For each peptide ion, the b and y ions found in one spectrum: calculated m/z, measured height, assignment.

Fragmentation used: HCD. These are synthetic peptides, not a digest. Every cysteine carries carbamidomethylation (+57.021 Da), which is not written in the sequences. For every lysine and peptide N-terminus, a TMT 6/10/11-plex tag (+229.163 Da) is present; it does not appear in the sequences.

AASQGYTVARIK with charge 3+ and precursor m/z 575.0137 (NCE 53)
301.207 100 b1
358.753 2 y4^2
372.244 85 b2
376.276 94 y1
459.276 61 b3
489.360 39 y2
587.335 50 b4
644.357 74 b5
716.498 3 y4
807.420 17 b6
908.468 6 b7
916.614 2 y6

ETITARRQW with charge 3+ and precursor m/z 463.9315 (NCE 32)
205.097 10 y1
359.213 63 b1
409.225 2 y6^2
451.269 6 b6^2
460.260 100 b2
465.767 3 y7^2
489.257 9 y3
516.291 21 y8^2
529.319 18 b7^2
573.345 43 b3
674.392 9 b4
745.429 3 b5

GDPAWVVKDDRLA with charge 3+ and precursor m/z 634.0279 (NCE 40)
203.139 5 y2
359.240 39 y3
402.219 4 b2
474.267 100 y4
523.314 3 y7^2
570.308 15 b4
572.848 3 y8^2
589.294 5 y5
656.395 6 b8^2
665.888 3 y9^2
713.908 7 b9^2
756.388 12 b5
771.422 7 b10^2
855.456 5 b6
946.552 4 y6
1045.620 7 y7
1144.689 2 y8

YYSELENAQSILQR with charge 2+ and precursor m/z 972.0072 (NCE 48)
175.119 84 y1
303.178 16 y2
393.234 100 b1
416.262 13 y3
529.346 6 y4
556.297 41 b2
616.378 7 y5
643.329 30 b3
772.371 73 b4
815.473 4 y7
885.456 22 b5
929.516 3 y8
1014.498 19 b6
1058.559 1 y9
1128.541 7 b7
1171.643 3 y10
1199.578 3 b8

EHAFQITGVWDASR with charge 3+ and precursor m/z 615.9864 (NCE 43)
175.119 41 y1
248.639 59 b2^2
262.151 6 y2
284.158 43 b3^2
333.188 66 y3
357.692 12 b4^2
359.213 42 b1
421.722 19 b5^2
448.215 12 y4
478.264 2 b6^2
496.272 100 b2
567.309 90 b3
634.294 17 y5
714.377 33 b4
733.363 4 y6
790.384 22 y7
842.436 12 b5
891.432 26 y8
1004.516 9 y9
1132.575 2 y10

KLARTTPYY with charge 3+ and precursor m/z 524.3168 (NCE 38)
182.081 100 y1
294.218 32 b1^2
345.145 28 y2
350.760 18 b2^2
386.278 22 b3^2
442.197 36 y3
514.853 8 b5^2
543.245 2 y4
565.377 28 b6^2
587.428 4 b1
613.903 14 b7^2
695.435 28 b8^2
800.394 2 y6
871.431 6 y7
984.515 12 y8

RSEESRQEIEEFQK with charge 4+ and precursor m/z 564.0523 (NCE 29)
237.155 1 b2^2
252.671 11 y2^2
301.677 5 b3^2
326.205 13 y3^2
366.198 6 b4^2
376.276 57 y1
411.212 19 b8^3
448.907 2 b9^3
487.764 2 b6^2
491.921 44 b10^3
504.334 62 y2
534.936 100 b11^3
583.958 69 b12^3
616.315 7 b8^2
626.645 44 b13^3
651.403 22 y3
718.391 2 y9^2
737.378 16 b10^2
761.907 3 y10^2
780.445 11 y4
801.900 61 b11^2
826.428 5 y11^2
875.434 23 b12^2
909.488 3 y5
1022.572 2 y6

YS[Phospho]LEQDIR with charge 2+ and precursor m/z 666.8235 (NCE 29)
175.119 10 y1
288.203 100 y2
393.234 4 b1
403.230 1 y3
531.289 5 y4
560.232 2 b2
773.415 7 y6
802.359 3 b4
1045.444 20 b6
1158.528 1 b7

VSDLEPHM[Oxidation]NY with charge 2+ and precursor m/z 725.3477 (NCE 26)
329.239 3 b1
416.271 1 b2
443.159 10 y3
504.272 37 b7^2
531.298 19 b3
577.789 31 b8^2
580.218 4 y4
634.811 19 b9^2
644.382 8 b4
677.271 37 y5
773.424 100 b5
870.477 8 b6
919.398 3 y7
1007.536 15 b7
1121.457 2 y9

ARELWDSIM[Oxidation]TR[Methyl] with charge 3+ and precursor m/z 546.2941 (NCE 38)
189.135 30 y1
229.158 9 b2^2
290.182 8 y2
293.679 12 b3^2
301.207 2 b1
350.221 7 b4^2
437.218 5 y3
443.261 10 b5^2
457.308 2 b2
500.774 100 b6^2
544.290 29 b7^2
550.302 2 y4
600.832 16 b8^2
637.334 11 y5
674.350 6 b9^2
724.874 2 b10^2
752.361 7 y6
938.440 2 y7
1000.541 2 b6
1087.573 3 b7
1200.657 1 b8

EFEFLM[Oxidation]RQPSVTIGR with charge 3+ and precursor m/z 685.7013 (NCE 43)
175.119 78 y1
232.140 26 y2
345.224 16 y3
359.213 63 b1
365.216 6 y7^2
429.246 8 y8^2
446.272 22 y4
506.281 35 b2
507.296 20 y9^2
545.341 14 y5
599.810 2 b7^2
632.373 20 y6
635.324 100 b3
663.839 1 b8^2
710.890 1 y12^2
729.425 78 y7
755.882 3 b10^2
782.392 62 b4
857.484 18 y8
895.476 23 b5
1013.585 1 y9

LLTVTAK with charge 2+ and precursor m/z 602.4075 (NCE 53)
343.254 100 b1
376.276 28 y1
447.313 15 y2
456.338 43 b2
548.361 14 y3
557.386 28 b3
647.429 4 y4
656.454 4 b4
748.477 3 y5
757.502 1 b5
861.561 1 y6